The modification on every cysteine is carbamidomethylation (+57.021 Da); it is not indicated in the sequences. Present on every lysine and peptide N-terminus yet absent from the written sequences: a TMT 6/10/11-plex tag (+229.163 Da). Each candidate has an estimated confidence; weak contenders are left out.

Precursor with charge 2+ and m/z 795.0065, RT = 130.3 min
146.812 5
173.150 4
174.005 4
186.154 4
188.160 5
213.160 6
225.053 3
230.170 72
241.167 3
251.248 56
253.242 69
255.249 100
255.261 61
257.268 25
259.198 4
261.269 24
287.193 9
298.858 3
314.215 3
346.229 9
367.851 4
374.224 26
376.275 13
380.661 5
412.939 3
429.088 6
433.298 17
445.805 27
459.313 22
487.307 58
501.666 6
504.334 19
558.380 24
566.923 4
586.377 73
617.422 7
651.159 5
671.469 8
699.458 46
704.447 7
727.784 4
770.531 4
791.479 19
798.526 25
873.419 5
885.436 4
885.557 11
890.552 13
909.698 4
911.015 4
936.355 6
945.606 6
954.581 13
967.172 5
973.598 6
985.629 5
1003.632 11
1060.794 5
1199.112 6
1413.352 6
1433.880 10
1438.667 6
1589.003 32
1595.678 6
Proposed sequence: GSLVIVSSIAGK, almost certain, 99%
Modified residues: only the fixed ones; Calculated monoisotopic mass: 1587.9965 Da; Precursor mass error: +1.2 ppm; Share of listed intensity explained: 51%; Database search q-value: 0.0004; Residues whose order the peaks leave open: none
Peak annotations:
intact tag: 230.170
a1: 259.198
b1: 287.193
a2: 346.229
b2: 374.224
y1: 376.275
y2: 433.298
a3: 459.313
b3: 487.307
y3: 504.334
a4: 558.380
b4: 586.377
y4: 617.422
a5: 671.469
b5: 699.458
y5: 704.447
a6: 770.531
y6: 791.479
b6: 798.526
b7: 885.557
y7: 890.552
b8-H2O: 954.581
y8-H2O: 985.629
y8: 1003.632
p: 1589.003

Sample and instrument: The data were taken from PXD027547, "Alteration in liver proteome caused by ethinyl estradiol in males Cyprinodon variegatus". Sample from Cyprinodon variegatus. Experimental condition: run type: fraction series; material: liver; sex: male; TMT mix: 5 ethinyl estradiol 100 ng/L pools and 5 solvent control (DMSO) pools; time: 7 days exposure. Cleavage enzyme: trypsin. Data acquired on LTQ Orbitrap Elite.